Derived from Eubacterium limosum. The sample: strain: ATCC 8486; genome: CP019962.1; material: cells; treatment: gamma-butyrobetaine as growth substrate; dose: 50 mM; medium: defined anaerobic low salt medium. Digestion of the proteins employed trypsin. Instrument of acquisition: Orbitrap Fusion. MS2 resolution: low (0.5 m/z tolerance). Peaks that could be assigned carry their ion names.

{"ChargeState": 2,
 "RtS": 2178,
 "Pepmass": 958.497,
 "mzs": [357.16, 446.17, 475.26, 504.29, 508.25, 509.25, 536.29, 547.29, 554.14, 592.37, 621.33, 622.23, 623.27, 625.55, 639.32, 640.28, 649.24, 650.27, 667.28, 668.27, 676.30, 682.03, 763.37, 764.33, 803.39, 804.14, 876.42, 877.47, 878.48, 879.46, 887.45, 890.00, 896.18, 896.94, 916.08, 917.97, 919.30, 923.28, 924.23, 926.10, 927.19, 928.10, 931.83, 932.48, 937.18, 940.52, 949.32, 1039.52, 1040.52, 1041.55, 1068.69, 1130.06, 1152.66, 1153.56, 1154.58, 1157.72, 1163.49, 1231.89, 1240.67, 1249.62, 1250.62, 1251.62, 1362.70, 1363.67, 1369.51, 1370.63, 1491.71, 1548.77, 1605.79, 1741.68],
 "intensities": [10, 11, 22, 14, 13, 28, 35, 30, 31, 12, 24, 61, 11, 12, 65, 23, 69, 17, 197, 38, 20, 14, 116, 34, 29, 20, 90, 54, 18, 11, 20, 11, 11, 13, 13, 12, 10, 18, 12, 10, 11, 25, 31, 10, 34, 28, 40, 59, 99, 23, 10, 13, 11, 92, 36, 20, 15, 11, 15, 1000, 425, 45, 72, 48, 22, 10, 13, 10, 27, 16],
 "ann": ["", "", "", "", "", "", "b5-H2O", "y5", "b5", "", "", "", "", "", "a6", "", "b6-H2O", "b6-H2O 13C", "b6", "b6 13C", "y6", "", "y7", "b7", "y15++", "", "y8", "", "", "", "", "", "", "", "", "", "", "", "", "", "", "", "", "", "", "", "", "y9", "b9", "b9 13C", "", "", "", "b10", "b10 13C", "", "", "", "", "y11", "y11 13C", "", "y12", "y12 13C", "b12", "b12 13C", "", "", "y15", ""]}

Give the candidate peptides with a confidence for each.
{"FYGGEIPLYISETSALR": "99%"}

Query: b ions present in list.
b5, b6, b7, b9, b10 and b12.